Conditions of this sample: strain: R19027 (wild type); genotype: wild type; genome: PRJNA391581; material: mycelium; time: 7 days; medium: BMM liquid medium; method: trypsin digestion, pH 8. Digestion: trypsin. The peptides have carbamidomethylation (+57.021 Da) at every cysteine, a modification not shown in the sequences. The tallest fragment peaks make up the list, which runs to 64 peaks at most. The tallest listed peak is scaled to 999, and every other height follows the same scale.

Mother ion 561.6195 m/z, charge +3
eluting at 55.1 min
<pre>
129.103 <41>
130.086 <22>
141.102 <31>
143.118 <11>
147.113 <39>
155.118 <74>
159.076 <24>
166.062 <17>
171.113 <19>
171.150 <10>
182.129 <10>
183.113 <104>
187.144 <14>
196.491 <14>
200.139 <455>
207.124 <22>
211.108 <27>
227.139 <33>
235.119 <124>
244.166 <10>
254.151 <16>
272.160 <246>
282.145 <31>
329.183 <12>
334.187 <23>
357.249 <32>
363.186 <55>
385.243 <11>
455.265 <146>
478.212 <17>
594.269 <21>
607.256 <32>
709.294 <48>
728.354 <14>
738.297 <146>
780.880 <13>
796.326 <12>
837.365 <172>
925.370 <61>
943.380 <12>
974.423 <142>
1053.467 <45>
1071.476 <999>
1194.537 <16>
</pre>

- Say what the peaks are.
  147.113: y1, 363.186: y3, 478.212: y4, 607.256: y5, 738.297: y6, 837.365: y7, 974.423: y8, 1071.476: y9, 728.354: y13 2+, 329.183: b3, 129.103: y1-H2O, 130.086: y1-NH3, 1053.467: y9-H2O, 211.108: b2-NH3, 200.139: a2, 143.118: GL-CO internal, 159.076: TG internal, 171.113: GL internal, 207.124: PH-CO internal, 235.119: PH internal, 254.151: LTG-H2O internal, 272.160: LTG internal, 334.187: PHV internal, 385.243: LTGL internal, 594.269: PHVME internal, 709.294: PHVMED internal

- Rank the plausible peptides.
  NLTGLIPHVMEDSEK (99%)

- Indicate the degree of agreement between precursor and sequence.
  Using the theoretical m/z of 561.6188, one obtains an error of +1.3 ppm.